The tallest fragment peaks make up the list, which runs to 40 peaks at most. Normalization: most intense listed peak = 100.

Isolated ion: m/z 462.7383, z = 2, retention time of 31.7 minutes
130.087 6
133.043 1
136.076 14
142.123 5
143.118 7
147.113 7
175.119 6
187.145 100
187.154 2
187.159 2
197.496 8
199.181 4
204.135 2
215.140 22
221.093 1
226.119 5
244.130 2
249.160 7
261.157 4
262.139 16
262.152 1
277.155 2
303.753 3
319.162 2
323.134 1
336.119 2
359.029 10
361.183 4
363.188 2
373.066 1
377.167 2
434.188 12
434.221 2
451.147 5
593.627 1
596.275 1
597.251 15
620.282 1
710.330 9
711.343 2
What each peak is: y1 +K = 147.113, y2 +D = 262.139, y3 +D = 377.167, y4 +G = 434.188, y5 +Y = 597.251, y6 +I = 710.330, b2 +TL = 215.140, y1-NH3 = 130.087, y2-H2O = 244.130, a2 = 187.145, YG internal = 221.093, IY-CO internal = 249.160, IY internal = 277.155, YGD internal = 336.119, YGDD internal = 451.147, Imm-Y = 136.076
Candidate peptides:
  TLIYGDDK	secure, 99%
Modified residues: none; Molecular formula: C41H65N9O15; Calculated mass: 923.4600 Da; Error: +2.2 ppm; Intensity explained: 73%; Backbone bonds with an ion: 6 of 7; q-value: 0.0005; Protein's organism: Equus caballus; Precursor neutral mass: 923.462 Da; Order taken from the database: T1-L2

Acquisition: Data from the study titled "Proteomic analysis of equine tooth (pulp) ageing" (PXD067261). The origin of the sample is Equus caballus. Proteolytic enzyme: trypsin. Acquisition was done on Q Exactive HF.